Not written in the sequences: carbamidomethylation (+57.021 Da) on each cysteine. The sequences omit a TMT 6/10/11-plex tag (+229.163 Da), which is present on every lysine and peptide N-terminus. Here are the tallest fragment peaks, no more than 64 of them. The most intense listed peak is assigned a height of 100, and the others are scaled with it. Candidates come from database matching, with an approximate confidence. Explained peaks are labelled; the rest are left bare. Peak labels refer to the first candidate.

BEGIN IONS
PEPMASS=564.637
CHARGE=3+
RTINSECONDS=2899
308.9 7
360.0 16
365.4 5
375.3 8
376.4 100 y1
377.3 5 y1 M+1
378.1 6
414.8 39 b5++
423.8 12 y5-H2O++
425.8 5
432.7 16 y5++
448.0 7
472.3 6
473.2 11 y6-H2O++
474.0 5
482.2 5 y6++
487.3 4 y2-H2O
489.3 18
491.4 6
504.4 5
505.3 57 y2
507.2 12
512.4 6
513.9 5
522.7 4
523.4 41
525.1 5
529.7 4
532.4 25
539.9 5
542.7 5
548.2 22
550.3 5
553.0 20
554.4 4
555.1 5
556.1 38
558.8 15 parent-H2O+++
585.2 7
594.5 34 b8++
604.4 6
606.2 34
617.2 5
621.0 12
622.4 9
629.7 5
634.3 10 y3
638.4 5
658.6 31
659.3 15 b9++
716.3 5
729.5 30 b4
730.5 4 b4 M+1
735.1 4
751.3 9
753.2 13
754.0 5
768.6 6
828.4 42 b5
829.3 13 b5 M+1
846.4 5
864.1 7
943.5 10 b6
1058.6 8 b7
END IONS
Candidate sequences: {"LEWAVDDEEK": "high, 99%"}
PTMs: only the fixed ones | Elemental formula: C70[13C]8H120N14[15N]2O25 | Monoisotopic mass: 1690.8820 Da | Matched intensity: 48% | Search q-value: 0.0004 | Protein: PH and SEC7 domain-containing protein 3 (PSD3, Q9NYI0) | Observed mass: 1690.889 Da | Order not shown by the fragments: L1-A4

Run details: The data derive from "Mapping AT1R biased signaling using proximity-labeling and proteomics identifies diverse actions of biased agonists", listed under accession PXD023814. The sample was prepared from Homo sapiens. Proteolytic enzyme: trypsin. Fragmentation type: CID. Low-resolution MS/MS; allow 0.5 m/z on fragment masses.